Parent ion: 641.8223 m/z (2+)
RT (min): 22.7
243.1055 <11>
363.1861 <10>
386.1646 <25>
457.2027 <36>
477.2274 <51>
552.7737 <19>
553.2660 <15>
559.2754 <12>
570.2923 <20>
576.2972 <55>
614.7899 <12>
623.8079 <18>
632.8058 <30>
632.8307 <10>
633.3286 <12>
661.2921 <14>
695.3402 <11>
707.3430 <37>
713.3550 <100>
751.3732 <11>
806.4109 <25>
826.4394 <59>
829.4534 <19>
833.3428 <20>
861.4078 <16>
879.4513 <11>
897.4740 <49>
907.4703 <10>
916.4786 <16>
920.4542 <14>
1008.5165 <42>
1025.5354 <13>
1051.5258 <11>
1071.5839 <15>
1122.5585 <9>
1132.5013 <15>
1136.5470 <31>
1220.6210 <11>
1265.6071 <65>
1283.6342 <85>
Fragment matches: 243.1055 = int(NQ); 363.1861 = y3; 386.1646 = b3; 457.2027 = b4; 477.2274 = y4; 553.2660 = b5-NH3; 559.2754 = y5-NH3; 570.2923 = b5; 576.2972 = y5; 695.3402 = y6-H2O; 707.3430 = b6; 713.3550 = y6; 806.4109 = b7; 826.4394 = y7; 897.4740 = y8; 920.4542 = b8; 1008.5165 = y9-NH3; 1025.5354 = y9; 1122.5585 = y10-NH3
Candidates, best first:
- [Acetyl]-TNQALHVNTDK	99%
PTMs: acetylation on the N-terminus
Formula: C53H87N17O20
Error: -1.0 ppm
Bond coverage: 7 of 10
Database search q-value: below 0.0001
From protein: 3-hydroxyanthranilate 3,4-dioxygenase (haao, A0A8C1RKE8)
Measured neutral mass: 1281.630 Da

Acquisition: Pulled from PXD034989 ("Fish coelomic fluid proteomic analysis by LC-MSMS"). The digestion used trypsin. Mass spectrometer: timsTOF Pro.